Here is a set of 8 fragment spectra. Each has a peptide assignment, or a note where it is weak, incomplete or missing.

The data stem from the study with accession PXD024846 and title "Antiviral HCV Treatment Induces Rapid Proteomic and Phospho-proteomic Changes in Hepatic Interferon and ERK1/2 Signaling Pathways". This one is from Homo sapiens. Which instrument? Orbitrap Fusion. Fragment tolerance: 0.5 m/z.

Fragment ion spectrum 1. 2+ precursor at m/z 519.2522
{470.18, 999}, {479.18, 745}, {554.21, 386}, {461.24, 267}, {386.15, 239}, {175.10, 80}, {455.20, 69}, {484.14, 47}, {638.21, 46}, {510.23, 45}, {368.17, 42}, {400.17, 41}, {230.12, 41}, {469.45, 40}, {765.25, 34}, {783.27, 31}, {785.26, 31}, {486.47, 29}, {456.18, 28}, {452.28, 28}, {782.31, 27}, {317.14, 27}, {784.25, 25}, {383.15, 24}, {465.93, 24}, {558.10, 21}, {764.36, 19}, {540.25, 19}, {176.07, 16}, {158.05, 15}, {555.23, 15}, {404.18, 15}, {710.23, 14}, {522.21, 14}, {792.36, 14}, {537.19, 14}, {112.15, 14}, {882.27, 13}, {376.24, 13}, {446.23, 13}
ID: [TMT6plex]-SS[Phospho]PGPGAR
Posterior probability: 98%
Modified residues: a TMT 6/10/11-plex tag on the N-terminus and phosphorylation on S2
Precursor neutral mass: 1036.490 Da
Residues whose order the peaks leave open: P3-G4, P5-A7
Fragment ions:
175.10,y1
317.14,b1
383.15,y4-NH3
386.15,b2-H3PO4
400.17,y4
470.18,parent-H3PO4++
484.14,b2
510.23,parent-H2O++
540.25,b4-H3PO4
554.21,y6
555.23,y6 isotope
638.21,b4
765.25,b7-H3PO4

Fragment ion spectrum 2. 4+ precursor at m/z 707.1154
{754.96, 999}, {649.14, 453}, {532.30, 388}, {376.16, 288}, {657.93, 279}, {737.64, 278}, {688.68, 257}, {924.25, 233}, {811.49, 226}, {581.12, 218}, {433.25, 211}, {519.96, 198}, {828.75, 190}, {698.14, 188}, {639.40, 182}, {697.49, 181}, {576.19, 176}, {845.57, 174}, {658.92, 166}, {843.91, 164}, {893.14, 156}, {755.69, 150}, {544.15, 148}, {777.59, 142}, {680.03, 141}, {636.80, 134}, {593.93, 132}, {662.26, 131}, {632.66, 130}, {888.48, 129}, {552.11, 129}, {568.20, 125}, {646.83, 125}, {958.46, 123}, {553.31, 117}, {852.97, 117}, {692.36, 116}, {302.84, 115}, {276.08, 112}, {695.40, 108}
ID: [TMT6plex]-S[Phospho]SSAPLIHGLSDLSQVFQPYTLR
Posterior probability: 40%
Competing matches: [TMT6plex]-SS[Phospho]SAPLIHGLSDLSQVFQPYTLR (prob. 30%); [TMT6plex]-SSS[Phospho]APLIHGLSDLSQVFQPYTLR (prob. 30%)
Same sequence; the site is what is uncertain.
Precursor neutral mass: 2824.432 Da
Fragment ions, taking the likeliest candidate:
544.15,b4-H3PO4
552.11,y4
576.19,y9++
636.80,b10++
649.14,y5
680.03,b11++
688.68,b12-H3PO4++
737.64,b12++
828.75,b14-H2O++
852.97,b15-H3PO4++
924.25,y7

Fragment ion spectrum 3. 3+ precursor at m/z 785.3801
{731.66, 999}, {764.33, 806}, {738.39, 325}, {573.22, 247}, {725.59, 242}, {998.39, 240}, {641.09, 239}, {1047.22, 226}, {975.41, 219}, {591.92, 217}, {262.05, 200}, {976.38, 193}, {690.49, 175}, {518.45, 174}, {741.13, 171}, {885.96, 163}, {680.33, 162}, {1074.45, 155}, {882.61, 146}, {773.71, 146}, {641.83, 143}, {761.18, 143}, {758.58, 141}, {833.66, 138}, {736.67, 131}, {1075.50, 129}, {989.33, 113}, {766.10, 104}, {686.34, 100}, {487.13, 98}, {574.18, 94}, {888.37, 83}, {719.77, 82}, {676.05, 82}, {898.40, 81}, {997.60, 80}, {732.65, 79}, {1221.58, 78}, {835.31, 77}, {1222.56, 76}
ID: [TMT6plex]-STST[Phospho]PNVHM[Oxidation]VSTTLPVDSR
Posterior probability: 45%
Competing matches: [TMT6plex]-STS[Phospho]TPNVHM[Oxidation]VSTTLPVDSR (prob. 30%); [TMT6plex]-S[Phospho]TSTPNVHM[Oxidation]VSTTLPVDSR (prob. 20%); [TMT6plex]-ST[Phospho]STPNVHM[Oxidation]VSTTLPVDSR (prob. 10%)
Same sequence; the site is what is uncertain.
Precursor neutral mass: 2353.118 Da
Fragment ions, taking the likeliest candidate:
262.05,y2
487.13,b3-H2O
518.45,b8-H3PO4++
573.22,y5
574.18,y5 isotope
591.92,b9-H3PO4++
641.09,b9++ or b10-H3PO4++
680.33,y12++ or y18+++
686.34,y6
690.49,b10++
882.61,b14-H2O++
888.37,y8
898.40,b7-H3PO4
975.41,y9
989.33,b16++
998.39,b17-H3PO4++
1047.22,b17++
1074.45,y10
1075.50,y10 isotope
1221.58,y11

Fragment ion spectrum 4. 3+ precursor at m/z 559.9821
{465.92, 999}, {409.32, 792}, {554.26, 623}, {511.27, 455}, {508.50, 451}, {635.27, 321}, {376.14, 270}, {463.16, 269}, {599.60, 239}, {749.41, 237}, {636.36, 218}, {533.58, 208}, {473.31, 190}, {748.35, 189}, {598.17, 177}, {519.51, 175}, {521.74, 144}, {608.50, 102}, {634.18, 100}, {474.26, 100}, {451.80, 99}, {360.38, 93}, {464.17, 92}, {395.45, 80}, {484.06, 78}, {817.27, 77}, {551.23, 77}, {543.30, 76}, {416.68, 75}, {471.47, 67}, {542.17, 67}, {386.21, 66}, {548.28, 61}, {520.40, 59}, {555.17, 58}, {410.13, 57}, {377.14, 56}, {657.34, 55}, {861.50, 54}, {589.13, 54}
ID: [TMT6plex]-SS[Phospho]PVHIIATSK[TMT6plex]
Posterior probability: 75%
Competing matches: [TMT6plex]-S[Phospho]SPVHIIATSK[TMT6plex] (prob. 25%)
Same sequence; the site is what is uncertain.
Precursor neutral mass: 1676.924 Da
Fragment ions, taking the likeliest candidate:
360.38,b5-H3PO4++
376.14,y1
377.14,y1 isotope
386.21,b2-H3PO4
409.32,b5++
416.68,b6-H3PO4++
463.16,y2
464.17,y2 isotope
465.92,b6++
473.31,b7-H3PO4++
484.06,b2
508.50,b8-H3PO4++
554.26,parent-H2O+++
598.17,y9++
608.50,b9++
635.27,y4
748.35,y5
817.27,b5
861.50,y6

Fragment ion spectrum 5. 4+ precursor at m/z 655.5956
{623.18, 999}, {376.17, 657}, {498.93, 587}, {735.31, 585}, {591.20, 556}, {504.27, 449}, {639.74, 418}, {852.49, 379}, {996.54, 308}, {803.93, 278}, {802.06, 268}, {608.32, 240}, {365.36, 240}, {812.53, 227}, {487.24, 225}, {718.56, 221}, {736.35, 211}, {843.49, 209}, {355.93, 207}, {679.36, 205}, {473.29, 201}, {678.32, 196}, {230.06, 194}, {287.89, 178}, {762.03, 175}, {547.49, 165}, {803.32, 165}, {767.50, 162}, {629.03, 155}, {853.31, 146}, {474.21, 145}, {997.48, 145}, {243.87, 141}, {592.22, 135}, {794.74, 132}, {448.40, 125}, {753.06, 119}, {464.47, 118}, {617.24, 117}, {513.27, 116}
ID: [TMT6plex]-SPVGK[TMT6plex]S[Phospho]PPSTGSTYGSSQK[TMT6plex]
Posterior probability: 80%
Competing matches: [TMT6plex]-SPVGK[TMT6plex]SPPS[Phospho]TGSTYGSSQK[TMT6plex] (prob. 10%)
Same sequence; the site is what is uncertain.
Precursor neutral mass: 2618.353 Da
Fragment ions, taking the likeliest candidate:
376.17,y1
464.47,b5++
487.24,y2-NH3
498.93,b6-H3PO4++
504.27,y2
513.27,b3
547.49,b7-H3PO4++
591.20,y3
592.22,y3 isotope
623.18,y10++
639.74,b9-H3PO4++
678.32,y4
679.36,b9-H2O++
718.56,b11-H3PO4++
735.31,y5
736.35,y5 isotope
762.03,b12-H3PO4++
767.50,b11++
802.06,b12-H2O++
812.53,b13-H3PO4++
852.49,b13-H2O++
996.54,b6-H3PO4
997.48,b6-H3PO4 isotope

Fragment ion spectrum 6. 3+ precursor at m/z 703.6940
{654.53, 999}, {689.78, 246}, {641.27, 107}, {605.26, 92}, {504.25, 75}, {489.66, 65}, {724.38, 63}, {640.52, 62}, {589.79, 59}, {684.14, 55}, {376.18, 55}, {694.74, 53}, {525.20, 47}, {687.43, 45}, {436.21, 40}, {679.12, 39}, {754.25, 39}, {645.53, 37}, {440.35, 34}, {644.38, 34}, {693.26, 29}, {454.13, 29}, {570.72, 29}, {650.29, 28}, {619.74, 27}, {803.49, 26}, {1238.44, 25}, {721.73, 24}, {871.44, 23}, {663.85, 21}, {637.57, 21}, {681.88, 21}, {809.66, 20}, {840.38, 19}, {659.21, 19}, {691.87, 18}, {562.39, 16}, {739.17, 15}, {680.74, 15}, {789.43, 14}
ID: unknown
Precursor neutral mass: 2108.060 Da

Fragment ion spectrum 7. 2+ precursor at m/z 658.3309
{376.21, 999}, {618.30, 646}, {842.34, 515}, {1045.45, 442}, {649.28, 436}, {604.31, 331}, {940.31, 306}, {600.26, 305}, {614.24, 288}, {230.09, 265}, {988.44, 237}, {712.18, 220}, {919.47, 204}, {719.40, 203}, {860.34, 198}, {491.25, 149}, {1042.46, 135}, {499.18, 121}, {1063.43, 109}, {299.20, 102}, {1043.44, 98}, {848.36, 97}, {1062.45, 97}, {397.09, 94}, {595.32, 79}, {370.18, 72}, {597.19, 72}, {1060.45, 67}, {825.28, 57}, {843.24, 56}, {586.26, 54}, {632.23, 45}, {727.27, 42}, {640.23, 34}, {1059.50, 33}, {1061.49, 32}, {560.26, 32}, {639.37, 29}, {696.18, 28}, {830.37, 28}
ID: [TMT6plex]-S[Phospho]AEDLDK[TMT6plex]
Posterior probability: 99%
Modified residues: a TMT 6/10/11-plex tag on the N-terminus, phosphorylation on S1 and a TMT 6/10/11-plex tag on K7
Precursor neutral mass: 1314.647 Da
Residues whose order the peaks leave open: none
Fragment ions:
370.18,b2-H3PO4
376.21,y1
397.09,b1
491.25,y2
499.18,b3-H3PO4
586.26,y3-H2O
597.19,b3
604.31,y3
614.24,b4-H3PO4
649.28,parent-H2O++
712.18,b4
719.40,y4
727.27,b5-H3PO4
825.28,b5
830.37,y5-H2O
842.34,b6-H3PO4
843.24,b6-H3PO4 isotope
848.36,y5
919.47,y6
940.31,b6

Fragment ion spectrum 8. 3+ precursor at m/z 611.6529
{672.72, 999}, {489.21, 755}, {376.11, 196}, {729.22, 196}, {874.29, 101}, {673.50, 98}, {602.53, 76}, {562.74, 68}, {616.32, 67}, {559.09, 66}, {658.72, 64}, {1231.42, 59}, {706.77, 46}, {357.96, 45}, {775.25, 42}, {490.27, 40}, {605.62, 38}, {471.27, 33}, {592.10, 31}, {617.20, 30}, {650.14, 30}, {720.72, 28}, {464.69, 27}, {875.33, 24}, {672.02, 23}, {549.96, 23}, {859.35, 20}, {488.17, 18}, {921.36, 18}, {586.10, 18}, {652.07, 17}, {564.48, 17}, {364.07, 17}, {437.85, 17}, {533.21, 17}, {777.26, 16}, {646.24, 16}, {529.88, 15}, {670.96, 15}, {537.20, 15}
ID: [TMT6plex]-DSDVEVY[Phospho]NIIK[TMT6plex]
Posterior probability: 99%
Modified residues: a TMT 6/10/11-plex tag on the N-terminus, phosphorylation on Y7 and a TMT 6/10/11-plex tag on K11
Precursor neutral mass: 1831.937 Da
Residues whose order the peaks leave open: D1-V4
Fragment ions:
376.11,y1
489.21,y2
490.27,y2 isotope
559.09,b7++
605.62,parent-H2O+++
616.32,b8++
646.24,b4
672.72,b9++
729.22,b10++
775.25,b5
874.29,b6
875.33,b6 isotope
1231.42,b8